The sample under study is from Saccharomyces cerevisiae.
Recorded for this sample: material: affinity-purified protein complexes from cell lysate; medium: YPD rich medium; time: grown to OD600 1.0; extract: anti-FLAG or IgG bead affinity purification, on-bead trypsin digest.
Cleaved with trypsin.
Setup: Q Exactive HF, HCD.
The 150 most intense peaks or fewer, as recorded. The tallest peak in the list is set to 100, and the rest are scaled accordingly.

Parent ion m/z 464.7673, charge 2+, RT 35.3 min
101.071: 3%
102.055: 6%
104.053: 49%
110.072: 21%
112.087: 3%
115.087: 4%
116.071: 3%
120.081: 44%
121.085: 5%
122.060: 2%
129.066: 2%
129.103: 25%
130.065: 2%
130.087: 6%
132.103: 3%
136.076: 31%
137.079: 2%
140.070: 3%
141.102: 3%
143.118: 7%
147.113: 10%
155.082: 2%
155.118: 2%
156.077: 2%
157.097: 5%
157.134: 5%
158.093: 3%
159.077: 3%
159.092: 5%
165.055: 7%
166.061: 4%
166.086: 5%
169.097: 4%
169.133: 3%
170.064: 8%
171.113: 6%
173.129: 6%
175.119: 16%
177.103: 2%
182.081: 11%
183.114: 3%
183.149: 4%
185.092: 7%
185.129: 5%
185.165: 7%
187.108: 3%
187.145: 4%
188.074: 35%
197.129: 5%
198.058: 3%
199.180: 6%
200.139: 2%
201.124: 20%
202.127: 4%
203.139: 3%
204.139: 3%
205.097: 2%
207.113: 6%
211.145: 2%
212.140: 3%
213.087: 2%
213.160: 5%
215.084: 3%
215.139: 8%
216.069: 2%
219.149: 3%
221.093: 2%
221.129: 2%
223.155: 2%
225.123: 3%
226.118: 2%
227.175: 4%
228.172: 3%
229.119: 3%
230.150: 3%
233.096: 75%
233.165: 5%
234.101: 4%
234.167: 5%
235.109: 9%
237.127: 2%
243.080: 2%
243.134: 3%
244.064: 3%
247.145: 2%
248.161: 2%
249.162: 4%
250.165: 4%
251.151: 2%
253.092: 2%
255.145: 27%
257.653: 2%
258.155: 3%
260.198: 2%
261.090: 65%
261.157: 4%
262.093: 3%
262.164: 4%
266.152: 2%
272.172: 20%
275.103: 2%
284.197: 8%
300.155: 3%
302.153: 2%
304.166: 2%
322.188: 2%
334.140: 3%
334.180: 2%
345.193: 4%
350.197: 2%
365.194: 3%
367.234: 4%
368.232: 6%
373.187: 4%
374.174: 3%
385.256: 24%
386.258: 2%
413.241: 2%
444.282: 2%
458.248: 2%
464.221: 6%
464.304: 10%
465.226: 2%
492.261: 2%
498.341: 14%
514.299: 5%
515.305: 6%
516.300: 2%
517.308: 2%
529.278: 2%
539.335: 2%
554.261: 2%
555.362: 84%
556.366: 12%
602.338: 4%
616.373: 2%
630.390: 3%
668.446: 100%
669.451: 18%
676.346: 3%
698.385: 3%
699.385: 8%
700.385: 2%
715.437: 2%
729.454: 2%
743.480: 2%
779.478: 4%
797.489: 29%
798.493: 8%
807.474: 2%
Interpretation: MELGILPR - 99%
Modified residues: none | Calculated mass: 927.5212 Da | Mass error: -1.2 ppm | Intensity explained: 54% | Specificity: one end was not made by the enzyme | Order not fixed by the main ion series: none
Labelled peaks: 102.055 [Imm-E]; 104.053 [Imm-M]; 112.087 [Imm-R-NH3]; 143.118 [int LG-CO]; 158.093 [y1-NH3]; 171.113 [int LG]; 175.119 [y1]; 183.149 [int LP-CO]; 199.180 [int IL-CO]; 211.145 [int LP]; 215.139 [int EL-CO]; 225.123 [int EL-H2O]; 227.175 [int IL]; 233.096 [a2]; 234.101 [a2 isotope]; 243.080 [b2-H2O]; 243.134 [int EL]; 255.145 [y2-NH3]; 261.090 [b2]; 262.093 [b2 isotope]; 272.172 [y2]; 284.197 [int LGI]; 300.155 [int ELG]; 368.232 [y3-NH3]; 374.174 [b3]; 385.256 [y3]; 386.258 [y3 isotope]; 413.241 [int ELGI]; 498.341 [y4]; 555.362 [y5]; 556.366 [y5 isotope]; 668.446 [y6]; 669.451 [y6 isotope]; 779.478 [y7-H2O]; 797.489 [y7]; 798.493 [y7 isotope]